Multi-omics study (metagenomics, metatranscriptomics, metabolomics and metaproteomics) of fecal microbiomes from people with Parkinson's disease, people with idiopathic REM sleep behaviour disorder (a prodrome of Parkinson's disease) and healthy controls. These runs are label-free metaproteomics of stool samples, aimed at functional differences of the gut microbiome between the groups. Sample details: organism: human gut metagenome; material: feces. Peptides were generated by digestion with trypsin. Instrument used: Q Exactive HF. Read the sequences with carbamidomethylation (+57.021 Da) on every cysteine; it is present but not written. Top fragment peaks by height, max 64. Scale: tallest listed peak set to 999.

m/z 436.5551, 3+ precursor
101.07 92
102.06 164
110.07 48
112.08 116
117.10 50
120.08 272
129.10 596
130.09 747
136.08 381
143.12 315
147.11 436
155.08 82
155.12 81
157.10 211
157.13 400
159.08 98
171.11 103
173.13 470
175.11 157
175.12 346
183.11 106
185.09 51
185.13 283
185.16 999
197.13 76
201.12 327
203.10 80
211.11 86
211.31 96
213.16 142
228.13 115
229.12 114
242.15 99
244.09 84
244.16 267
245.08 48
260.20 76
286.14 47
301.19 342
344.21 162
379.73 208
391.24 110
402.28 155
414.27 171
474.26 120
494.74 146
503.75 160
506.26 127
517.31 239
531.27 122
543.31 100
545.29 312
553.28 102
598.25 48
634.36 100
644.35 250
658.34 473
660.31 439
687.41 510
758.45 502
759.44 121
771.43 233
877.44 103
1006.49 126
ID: TTVENEKDMLK
Confidence in the match: confident
PTMs: none
Elemental formula: C54H94N14O21S
Monoisotopic mass: 1306.6439 Da
Error: -0.3 ppm
Share of listed intensity explained: 24%
Bond coverage: 8 of 10
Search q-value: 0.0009
Residues the ladder does not order: N5-E6
Peak identities: 102.06 (imm E) | 129.10 (y1-H2O) | 130.09 (y1-NH3) | 147.11 (y1) | 175.11 (a2) | 185.09 (b2-H2O) | 203.10 (b2) | 260.20 (y2) | 391.24 (y3) | 494.74 (y8-H2O²⁺) | 503.75 (y8²⁺) | 506.26 (y4) | 553.28 (y9²⁺) | 634.36 (y5) | 877.44 (y7) | 1006.49 (y8)